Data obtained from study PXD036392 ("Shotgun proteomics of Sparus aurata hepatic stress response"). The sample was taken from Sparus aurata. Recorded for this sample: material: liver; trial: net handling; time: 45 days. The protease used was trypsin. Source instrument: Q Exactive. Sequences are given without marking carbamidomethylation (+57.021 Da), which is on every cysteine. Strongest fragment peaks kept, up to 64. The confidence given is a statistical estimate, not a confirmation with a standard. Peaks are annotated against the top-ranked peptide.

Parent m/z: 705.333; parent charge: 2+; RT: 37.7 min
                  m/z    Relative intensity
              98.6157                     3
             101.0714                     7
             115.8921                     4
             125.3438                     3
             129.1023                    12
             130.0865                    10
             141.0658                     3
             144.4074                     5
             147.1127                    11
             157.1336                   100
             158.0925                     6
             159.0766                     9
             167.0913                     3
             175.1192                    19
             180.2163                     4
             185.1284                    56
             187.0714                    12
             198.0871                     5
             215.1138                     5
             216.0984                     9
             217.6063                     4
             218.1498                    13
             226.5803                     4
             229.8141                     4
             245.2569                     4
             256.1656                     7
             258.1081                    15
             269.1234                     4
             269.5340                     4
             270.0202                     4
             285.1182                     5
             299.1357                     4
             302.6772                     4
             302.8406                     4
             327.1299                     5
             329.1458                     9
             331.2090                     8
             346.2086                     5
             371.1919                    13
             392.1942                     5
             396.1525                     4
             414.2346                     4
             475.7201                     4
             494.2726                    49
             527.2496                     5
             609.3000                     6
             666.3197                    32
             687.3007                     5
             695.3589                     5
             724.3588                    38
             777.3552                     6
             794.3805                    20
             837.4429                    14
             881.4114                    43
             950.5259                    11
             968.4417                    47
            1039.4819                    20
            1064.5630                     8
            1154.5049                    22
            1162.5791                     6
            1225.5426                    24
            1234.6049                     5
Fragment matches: 101.0714 -> imm(Q), 141.0658 -> AS-18 internal, 157.1336 -> a2, 158.0925 -> y1-17, 159.0766 -> AS internal, 175.1192 -> y1, 185.1284 -> b2, 187.0714 -> AD internal, 198.0871 -> SQ-18 internal, 216.0984 -> SQ internal, 256.1656 -> b3, 258.1081 -> ADA internal, 331.2090 -> y3, 371.1919 -> b4, 475.7201 -> y9-18^2, 494.2726 -> y4, 609.3000 -> y5, 666.3197 -> y6, 777.3552 -> y7-17, 794.3805 -> y7, 881.4114 -> y8, 968.4417 -> y9, 1039.4819 -> y10, 1154.5049 -> y11, 1225.5426 -> y12
ID: AIADASSQGDYGVR
Assignment confidence: confident, 99%
Alternatives: none found
Modified residues: none
Theoretical neutral mass: 1408.6583 Da
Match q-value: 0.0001
Protein match: 15-hydroxyprostaglandin dehydrogenase [NAD(+)] (hpgd, A0A671U0X7)
Taxon: Sparus aurata
Neutral mass: 1408.651 Da